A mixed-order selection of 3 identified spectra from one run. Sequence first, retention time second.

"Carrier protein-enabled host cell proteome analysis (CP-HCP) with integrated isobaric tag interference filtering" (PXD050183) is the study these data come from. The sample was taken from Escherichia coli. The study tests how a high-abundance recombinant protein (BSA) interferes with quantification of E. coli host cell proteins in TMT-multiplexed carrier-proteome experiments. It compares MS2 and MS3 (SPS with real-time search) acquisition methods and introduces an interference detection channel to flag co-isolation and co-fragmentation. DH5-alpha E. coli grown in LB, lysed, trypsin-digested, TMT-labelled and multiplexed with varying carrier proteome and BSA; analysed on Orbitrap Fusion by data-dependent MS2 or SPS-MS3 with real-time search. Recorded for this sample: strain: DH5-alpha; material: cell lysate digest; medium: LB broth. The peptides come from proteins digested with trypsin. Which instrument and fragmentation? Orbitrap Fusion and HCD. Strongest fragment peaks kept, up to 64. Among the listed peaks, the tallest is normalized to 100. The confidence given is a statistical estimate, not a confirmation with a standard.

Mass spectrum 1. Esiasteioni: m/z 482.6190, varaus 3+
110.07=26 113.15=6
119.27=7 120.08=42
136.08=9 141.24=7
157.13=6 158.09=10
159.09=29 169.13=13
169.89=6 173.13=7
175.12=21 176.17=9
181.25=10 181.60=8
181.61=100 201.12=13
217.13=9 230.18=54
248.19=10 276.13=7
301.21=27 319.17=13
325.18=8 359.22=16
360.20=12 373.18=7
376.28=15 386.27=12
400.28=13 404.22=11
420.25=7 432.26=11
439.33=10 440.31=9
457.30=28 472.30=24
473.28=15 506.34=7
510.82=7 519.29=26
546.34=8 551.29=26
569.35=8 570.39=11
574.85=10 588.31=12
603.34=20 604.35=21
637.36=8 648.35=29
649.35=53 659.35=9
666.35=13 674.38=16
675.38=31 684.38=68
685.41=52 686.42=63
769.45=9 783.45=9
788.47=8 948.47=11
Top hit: (tmt)-AVGLDLPFQTR
Confidence in the match: very high, 99%
Fragment annotation: 685.41 = b5, 120.08 = immonium F, 648.35 = y5, 457.30 = b3, 301.21 = b1, 551.29 = y4, 175.12 = y1, 400.28 = b2, 570.39 = b4, 404.22 = y3, 158.09 = y1-17
Retention time: 75.4 min

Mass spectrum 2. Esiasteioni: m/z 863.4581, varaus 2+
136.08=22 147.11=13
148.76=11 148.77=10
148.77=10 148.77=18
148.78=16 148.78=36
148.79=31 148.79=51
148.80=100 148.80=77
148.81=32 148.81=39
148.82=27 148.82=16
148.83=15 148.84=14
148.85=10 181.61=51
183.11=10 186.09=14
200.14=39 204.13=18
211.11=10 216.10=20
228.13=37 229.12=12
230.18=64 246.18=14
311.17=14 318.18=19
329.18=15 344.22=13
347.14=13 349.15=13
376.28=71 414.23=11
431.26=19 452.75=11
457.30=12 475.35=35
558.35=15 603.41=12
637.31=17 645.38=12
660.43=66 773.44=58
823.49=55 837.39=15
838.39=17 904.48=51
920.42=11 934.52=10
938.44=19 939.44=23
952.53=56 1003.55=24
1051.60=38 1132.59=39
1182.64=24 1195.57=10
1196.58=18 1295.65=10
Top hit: NLTSQMVEYGQVK(tmt)
Confidence in the match: very high, 99%
Fragment annotation: 376.28 = y1, 660.43 = y4, 952.53 = y6, 823.49 = y5, 200.14 = a2, 1051.60 = y7, 228.13 = b2, 475.35 = y2, 1182.64 = y8, 136.08 = immonium Y, 329.18 = b3, 311.17 = b3-18, 349.15 = int. YGQ, 347.14 = int. SQM, 603.41 = y3, 934.52 = y6-18, 211.11 = b2-17
Retention time: 18.0 min

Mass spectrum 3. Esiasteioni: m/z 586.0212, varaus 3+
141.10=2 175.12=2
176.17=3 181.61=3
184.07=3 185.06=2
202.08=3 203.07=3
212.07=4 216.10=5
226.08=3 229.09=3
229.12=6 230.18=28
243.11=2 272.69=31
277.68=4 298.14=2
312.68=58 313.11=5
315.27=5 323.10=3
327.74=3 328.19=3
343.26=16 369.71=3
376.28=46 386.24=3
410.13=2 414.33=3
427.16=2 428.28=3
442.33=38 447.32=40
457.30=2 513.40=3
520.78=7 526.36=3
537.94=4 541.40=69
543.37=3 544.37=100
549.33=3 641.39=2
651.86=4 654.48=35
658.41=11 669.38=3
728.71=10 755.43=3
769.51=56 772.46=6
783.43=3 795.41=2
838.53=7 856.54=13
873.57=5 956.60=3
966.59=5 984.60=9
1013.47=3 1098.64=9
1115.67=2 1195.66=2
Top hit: (tmt)-LVVLDSQNNPAK(tmt)
Confidence in the match: very high, 99%
Fragment annotation: 544.37 = y3, 541.40 = b3, 769.51 = b5, 376.28 = y1, 447.32 = y2, 442.33 = b2, 654.48 = b4, 272.69 = y3^2+, 343.26 = b1, 856.54 = b6, 658.41 = y4, 1098.64 = b8, 984.60 = b7, 838.53 = b6-18, 772.46 = y5, 966.59 = b7-18, 315.27 = a1, 513.40 = a3, 956.60 = a7, 414.33 = a2, 755.43 = y5-17, 526.36 = y3-18, 641.39 = y4-17, 1195.66 = b9-17
Retention time: 31.1 min